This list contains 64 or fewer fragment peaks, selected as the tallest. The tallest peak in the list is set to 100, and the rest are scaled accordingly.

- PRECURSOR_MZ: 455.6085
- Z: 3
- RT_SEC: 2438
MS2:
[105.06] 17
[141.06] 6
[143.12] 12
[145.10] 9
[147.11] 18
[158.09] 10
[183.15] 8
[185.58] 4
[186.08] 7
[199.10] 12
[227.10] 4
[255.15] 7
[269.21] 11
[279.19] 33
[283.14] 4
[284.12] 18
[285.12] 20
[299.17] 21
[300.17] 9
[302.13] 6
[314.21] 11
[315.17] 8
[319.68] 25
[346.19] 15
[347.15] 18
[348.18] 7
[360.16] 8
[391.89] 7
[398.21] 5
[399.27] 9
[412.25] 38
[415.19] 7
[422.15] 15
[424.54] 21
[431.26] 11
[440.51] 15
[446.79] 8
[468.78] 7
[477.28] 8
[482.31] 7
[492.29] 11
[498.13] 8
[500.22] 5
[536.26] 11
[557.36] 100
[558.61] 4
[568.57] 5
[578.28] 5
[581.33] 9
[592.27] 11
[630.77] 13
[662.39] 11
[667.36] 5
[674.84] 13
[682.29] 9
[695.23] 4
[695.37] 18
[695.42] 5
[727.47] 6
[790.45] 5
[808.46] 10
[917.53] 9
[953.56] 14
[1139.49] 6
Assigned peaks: y1+ +K at 147.11 | y5+ at 557.36 | y5++ at 279.19 | y7+ +GI at 727.47 | y9+ +PE at 953.56 | b2+ +NA at 186.08 | b3+ +L at 299.17 | b4+ +L at 412.25 | b7+ +PEG at 695.37 | b8+ +I at 808.46 | y9-NH3++ at 468.78 | b5-NH3+ at 492.29 | b8-H2O+ at 790.45 | a2+ at 158.09 | int PEG at 284.12 | int SLL at 314.21
Candidate: NALLPEGIPSLLK [0.99]
PTMs: none
Error: -2.8 ppm
Bond coverage: 7 of 12
Protein's organism: Homo sapiens

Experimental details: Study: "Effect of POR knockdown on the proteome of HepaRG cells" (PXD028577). Sample species: Homo sapiens. Experimental condition: strain: HepaRG; material: differentiated HepaRG cells; genotype: vector control. The digesting enzyme was trypsin. Recorded on 6550 iFunnel Q-TOF LC/MS.